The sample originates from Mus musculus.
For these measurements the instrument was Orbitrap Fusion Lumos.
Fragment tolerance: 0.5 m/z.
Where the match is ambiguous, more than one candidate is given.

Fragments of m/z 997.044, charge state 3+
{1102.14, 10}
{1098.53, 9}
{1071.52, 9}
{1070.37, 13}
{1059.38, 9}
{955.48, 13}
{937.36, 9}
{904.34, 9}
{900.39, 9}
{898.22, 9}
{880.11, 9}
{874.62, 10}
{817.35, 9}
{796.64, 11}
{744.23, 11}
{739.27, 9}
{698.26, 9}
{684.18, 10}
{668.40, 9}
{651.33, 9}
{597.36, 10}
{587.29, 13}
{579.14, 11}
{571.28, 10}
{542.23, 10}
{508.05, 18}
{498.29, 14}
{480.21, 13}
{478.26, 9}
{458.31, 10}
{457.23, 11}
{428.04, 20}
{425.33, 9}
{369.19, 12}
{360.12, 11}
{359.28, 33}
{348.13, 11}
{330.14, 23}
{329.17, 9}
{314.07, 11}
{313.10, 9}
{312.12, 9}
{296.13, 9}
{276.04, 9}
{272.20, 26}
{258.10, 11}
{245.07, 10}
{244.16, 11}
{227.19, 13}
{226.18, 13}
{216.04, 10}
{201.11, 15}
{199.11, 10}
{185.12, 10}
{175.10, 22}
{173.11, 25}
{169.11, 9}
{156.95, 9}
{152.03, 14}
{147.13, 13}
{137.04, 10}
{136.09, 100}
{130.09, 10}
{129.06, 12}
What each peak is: none made
Likeliest peptide: not identified